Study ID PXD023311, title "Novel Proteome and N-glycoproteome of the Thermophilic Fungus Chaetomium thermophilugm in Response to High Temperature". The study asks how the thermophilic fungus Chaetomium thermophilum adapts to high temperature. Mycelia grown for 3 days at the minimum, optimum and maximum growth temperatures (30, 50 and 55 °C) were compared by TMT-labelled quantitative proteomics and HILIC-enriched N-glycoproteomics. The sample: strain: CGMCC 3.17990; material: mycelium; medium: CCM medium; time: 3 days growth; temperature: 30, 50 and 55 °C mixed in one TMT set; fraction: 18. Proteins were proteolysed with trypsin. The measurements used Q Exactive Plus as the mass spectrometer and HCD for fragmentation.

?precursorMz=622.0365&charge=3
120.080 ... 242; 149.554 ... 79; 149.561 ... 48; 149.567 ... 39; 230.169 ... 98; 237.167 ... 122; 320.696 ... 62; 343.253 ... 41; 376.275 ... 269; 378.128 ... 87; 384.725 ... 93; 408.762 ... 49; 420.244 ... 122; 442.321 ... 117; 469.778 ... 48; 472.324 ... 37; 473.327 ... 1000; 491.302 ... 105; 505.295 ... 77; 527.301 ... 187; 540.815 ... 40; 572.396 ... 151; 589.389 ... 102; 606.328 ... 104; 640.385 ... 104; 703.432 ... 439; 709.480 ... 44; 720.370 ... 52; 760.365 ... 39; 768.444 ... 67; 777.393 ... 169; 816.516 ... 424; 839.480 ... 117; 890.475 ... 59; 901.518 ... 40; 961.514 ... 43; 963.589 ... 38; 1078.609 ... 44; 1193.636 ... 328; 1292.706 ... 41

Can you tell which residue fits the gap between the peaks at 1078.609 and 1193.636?
Gap 115.027: aspartate (D), residue mass 115.027.

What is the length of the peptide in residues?
Number of residues: 12.

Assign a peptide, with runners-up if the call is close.
[+229.1629]-IVFNLFDDVVPK[+229.1629]
Estimated confidence: near certain

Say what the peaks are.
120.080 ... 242 [F immonium]; 149.554 ... 79 [unknown]; 149.561 ... 48 [unknown]; 149.567 ... 39 [unknown]; 230.169 ... 98 [intact tag]; 237.167 ... 122 [y2++]; 320.696 ... 62 [unknown]; 343.253 ... 41 [b1]; 376.275 ... 269 [y1]; 378.128 ... 87 [FDD internal]; 384.725 ... 93 [unknown]; 408.762 ... 49 [unknown]; 420.244 ... 122 [unknown]; 442.321 ... 117 [b2]; 469.778 ... 48 [unknown]; 472.324 ... 37 [unknown]; 473.327 ... 1000 [y2]; 491.302 ... 105 [unknown]; 505.295 ... 77 [unknown]; 527.301 ... 187 [unknown]; 540.815 ... 40 [unknown]; 572.396 ... 151 [y3]; 589.389 ... 102 [b3]; 606.328 ... 104 [unknown]; 640.385 ... 104 [unknown]; 703.432 ... 439 [b4]; 709.480 ... 44 [unknown]; 720.370 ... 52 [unknown]; 760.365 ... 39 [unknown]; 768.444 ... 67 [unknown]; 777.393 ... 169 [unknown]; 816.516 ... 424 [b5]; 839.480 ... 117 [unknown]; 890.475 ... 59 [unknown]; 901.518 ... 40 [y6]; 961.514 ... 43 [unknown]; 963.589 ... 38 [b6]; 1078.609 ... 44 [b7]; 1193.636 ... 328 [b8]; 1292.706 ... 41 [b9]

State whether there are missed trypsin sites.
No site was missed.

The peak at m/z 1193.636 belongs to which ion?
Peak at m/z 1193.636, assigned b8: the first 8 residues (IVFNLFDD), charge 1+.

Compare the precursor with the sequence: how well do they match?
-1.9 ppm, based on a calculated m/z of 622.0377.